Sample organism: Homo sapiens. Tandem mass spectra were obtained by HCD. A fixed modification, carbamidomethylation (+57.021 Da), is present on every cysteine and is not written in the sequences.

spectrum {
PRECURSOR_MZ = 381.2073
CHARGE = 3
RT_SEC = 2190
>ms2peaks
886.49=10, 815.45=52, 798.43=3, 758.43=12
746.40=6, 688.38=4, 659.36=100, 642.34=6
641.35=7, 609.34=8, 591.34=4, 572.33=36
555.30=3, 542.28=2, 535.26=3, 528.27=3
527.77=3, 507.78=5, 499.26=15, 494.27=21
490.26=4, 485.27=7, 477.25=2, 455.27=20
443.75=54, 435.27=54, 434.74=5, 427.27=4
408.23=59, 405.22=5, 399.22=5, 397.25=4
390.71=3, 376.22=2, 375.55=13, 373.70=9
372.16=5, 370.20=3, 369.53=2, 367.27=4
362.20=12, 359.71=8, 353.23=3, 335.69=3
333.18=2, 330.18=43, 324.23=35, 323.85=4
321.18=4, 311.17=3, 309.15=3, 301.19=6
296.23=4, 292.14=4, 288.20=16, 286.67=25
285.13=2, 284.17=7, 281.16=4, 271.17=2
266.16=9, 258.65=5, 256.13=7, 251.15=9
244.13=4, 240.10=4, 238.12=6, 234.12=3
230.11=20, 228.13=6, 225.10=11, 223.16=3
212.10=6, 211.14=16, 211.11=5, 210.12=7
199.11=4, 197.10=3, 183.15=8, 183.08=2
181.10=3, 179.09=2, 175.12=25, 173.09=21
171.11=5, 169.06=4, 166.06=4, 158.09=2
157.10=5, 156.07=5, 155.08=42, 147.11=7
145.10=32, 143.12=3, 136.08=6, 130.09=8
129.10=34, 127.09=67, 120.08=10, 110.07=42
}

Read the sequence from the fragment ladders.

The precursor has m/z 381.2073 and charge 3+, which gives a neutral mass of 1140.600 Da.

y series read C-terminus first; origin at water plus a proton (19.018):
y1 175.12: +156.10 = R
y2 288.20: +113.08 = L/I
y3 435.27: +147.07 = F
y4 572.33: +137.06 = H
y5 659.36: +87.03 = S
y6 758.43: +99.07 = V
y7 815.45: +57.02 = G
y8 886.49: +71.04 = A
Step from the final y ion to the whole peptide (MH+): 255.12 = residues not identified by this step

The b series is read from the N-terminus and starts from a proton (1.007):
b2 155.08: +154.07 = possibly G + P (order not shown)
b3 256.13: +101.05 = T

Result: (154.07 Da)TAGVSHFLR, incomplete where a mass is shown. L = Leu or Ile.

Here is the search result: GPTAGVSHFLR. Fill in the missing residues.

154.07 Da is GP, whose residues add up to 154.074.
Whole peptide: calculated 1140.604 Da, measured 1140.600.

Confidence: firm
Fragment assignments: y5 (659.36); a2 (127.09); y7^2+ (408.23); y8^2+ (443.75); y3 (435.27); y7 (815.45); y5^2+ (330.18); b2 (155.08); imm(H) (110.07); y4 (572.33); int GV-28 (129.10); int TA-28 (145.10); y4^2+ (286.67); y1 (175.12); int TA (173.09); y9^2+ (494.27); int TAG (230.11); y2 (288.20); y6 (758.43); y10^3+ (362.20); int SH (225.10); imm(F) (120.08); y8 (886.49); y9-18^2+ (485.27); b3 (256.13); y5-18 (641.35); b3-18 (238.12); int TAG-18 (212.10); a3 (228.13); y8-18^2+ (434.74); int PT-28 (171.11); int GV (157.10); int SHF (372.16); y7-18^2+ (399.22); y5-18^2+ (321.18); int PT (199.11); int GVS (244.13); int SH-28 (197.10); b4-18 (309.15); y4-17 (555.30); int PT-18 (181.10); y2-17 (271.17); y1-17 (158.09); int HF (285.13)